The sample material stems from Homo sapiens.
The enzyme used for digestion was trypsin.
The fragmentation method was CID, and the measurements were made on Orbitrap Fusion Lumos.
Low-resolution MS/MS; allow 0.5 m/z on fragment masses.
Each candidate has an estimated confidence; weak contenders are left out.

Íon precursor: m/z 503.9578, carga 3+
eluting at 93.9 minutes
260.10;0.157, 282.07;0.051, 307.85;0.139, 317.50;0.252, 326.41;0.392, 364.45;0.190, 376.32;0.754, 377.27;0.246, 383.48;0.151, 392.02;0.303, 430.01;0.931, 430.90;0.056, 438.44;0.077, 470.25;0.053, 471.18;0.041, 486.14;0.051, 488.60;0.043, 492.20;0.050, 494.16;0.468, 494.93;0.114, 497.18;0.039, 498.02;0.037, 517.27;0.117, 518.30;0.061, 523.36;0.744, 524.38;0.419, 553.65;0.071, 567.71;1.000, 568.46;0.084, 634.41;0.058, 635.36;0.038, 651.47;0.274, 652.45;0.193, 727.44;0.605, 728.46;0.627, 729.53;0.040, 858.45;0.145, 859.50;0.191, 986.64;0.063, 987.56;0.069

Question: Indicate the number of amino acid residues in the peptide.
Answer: It has 9 residues.

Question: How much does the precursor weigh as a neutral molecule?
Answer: 1508.852 Da, the result of (m/z minus 1.00728) times 3.

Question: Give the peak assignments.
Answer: 376.32 [y1], 523.36 [y2], 651.47 [y3], 326.41 [y3(2+)], 392.02 [y4(2+)], 728.46 [b5], 859.50 [b6], 430.01 [b6(2+)], 987.56 [b7], 494.16 [b7(2+)], 567.71 [b8(2+)], 634.41 [y3-NH3], 383.48 [y4-NH3(2+)], 377.27 [y1 M+1], 729.53 [b5 M+1]

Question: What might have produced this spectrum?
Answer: {"[TMT6plex]-SQAVLMQM[Oxidation]K[TMT6plex]": "90%", "[TMT6plex]-TDAPLMQFK[TMT6plex] picked at isotope +1": "5%"}